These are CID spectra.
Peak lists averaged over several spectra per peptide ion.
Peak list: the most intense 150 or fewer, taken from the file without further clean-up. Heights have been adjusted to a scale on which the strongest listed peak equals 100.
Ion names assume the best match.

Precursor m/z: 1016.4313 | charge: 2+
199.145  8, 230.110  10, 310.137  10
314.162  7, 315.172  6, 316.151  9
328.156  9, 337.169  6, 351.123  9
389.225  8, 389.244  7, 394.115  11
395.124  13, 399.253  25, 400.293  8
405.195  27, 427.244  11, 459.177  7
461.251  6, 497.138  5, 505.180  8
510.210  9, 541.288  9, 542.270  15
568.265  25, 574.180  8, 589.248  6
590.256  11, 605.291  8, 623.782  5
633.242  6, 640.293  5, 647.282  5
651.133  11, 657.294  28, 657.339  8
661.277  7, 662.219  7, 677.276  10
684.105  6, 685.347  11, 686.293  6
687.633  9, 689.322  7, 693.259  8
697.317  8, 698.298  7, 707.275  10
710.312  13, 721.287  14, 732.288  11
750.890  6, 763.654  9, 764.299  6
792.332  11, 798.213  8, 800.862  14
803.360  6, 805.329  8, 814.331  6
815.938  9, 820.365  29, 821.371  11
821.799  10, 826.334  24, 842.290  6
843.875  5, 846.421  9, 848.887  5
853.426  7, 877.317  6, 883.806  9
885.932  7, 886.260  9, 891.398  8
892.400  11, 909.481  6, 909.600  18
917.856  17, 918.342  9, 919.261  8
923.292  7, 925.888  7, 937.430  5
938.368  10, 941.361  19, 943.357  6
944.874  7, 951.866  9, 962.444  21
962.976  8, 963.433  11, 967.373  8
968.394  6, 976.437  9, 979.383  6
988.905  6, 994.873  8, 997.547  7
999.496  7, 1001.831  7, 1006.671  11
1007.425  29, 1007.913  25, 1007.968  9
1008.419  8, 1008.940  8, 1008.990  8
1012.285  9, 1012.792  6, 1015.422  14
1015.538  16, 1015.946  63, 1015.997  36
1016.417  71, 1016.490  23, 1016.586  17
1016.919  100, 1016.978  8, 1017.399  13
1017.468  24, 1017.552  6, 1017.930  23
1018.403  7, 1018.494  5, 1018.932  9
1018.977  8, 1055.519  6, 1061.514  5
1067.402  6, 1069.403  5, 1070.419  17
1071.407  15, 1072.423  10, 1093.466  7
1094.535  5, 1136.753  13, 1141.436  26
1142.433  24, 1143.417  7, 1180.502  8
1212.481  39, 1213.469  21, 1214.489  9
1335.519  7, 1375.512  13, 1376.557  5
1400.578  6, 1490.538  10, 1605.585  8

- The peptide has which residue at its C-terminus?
  Lysine, written K.

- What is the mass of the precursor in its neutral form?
  2030.848 Da, which is the difference m/z − 1.00728 multiplied by 2.

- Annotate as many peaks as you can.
  m/z 199.145: b2
m/z 314.162: b3
m/z 394.115: internal DDY
m/z 399.253: a4
m/z 405.195: y3
m/z 427.244: b4
m/z 542.270: b5
m/z 568.265: y4
m/z 657.294: b6
m/z 697.317: y5
m/z 820.365: b7
m/z 821.371: b7 isotope
m/z 826.334: y6
m/z 891.398: b8
m/z 941.361: y7
m/z 962.444: b9
m/z 963.433: b9 isotope
m/z 1007.425: precursor-H2O++
m/z 1007.913: precursor-NH3++
m/z 1008.419: precursor-NH3++ isotope
m/z 1016.417: precursor++
m/z 1016.919: precursor++ isotope
m/z 1070.419: y8
m/z 1071.407: y8 isotope
m/z 1072.423: y8 2nd isotope
m/z 1141.436: y9
m/z 1142.433: y9 isotope
m/z 1212.481: y10
m/z 1213.469: y10 isotope
m/z 1214.489: y10 2nd isotope
m/z 1335.519: b12
m/z 1375.512: y11
m/z 1490.538: y12
m/z 1605.585: y13

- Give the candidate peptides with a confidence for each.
  VVDLDDYAAEDEEYEEK 99%

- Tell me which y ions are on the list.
  y3, y4, y5, y6, y7, y8, y9, y10, y11, y12 and y13.

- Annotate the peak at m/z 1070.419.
  That's y8 at m/z 1070.419, in other words the last 8 residues (EDEEYEEK), charge 1+.

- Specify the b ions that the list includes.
  b2, b3, b4, b5, b6, b7, b8, b9 and b12.